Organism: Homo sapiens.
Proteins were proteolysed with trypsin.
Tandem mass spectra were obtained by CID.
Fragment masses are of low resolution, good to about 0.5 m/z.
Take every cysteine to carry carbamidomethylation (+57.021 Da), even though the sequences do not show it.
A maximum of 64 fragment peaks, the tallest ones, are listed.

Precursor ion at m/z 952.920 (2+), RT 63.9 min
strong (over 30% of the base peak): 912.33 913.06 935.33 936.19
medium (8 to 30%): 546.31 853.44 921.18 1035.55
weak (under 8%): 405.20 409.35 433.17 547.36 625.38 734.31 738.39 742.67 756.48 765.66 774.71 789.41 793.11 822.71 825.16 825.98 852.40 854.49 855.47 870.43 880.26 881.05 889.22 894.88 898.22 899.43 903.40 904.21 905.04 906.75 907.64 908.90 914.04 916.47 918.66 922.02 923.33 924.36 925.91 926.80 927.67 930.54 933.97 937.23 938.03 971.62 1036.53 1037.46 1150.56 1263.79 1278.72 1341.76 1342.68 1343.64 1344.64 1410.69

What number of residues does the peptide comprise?
15 residues long.

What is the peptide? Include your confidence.
* QQTHM(ox)LDVM(ox)QDHFSR (99%)

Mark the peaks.
546.31 y4+ | 789.41 y6+ | 1035.55 y8+ | 1150.56 y9+ | 1263.79 y10+ | 825.16 y13++ | 852.40 b7-H2O+ | 853.44 b7-NH3+ | 1341.76 b11-H2O+ | 1342.68 b11-NH3+ | 547.36 y4+ M+1 | 854.49 b7-NH3+ M+1 | 1036.53 y8+ M+1 | 1343.64 b11-NH3+ M+1

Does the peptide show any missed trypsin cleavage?
None present.

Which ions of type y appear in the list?
y4, y6, y8, y9, y10 and y13.

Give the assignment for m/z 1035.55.
Ion y8+ is the peak at m/z 1035.55: the last 8 residues (VMQDHFSR), charge 1+.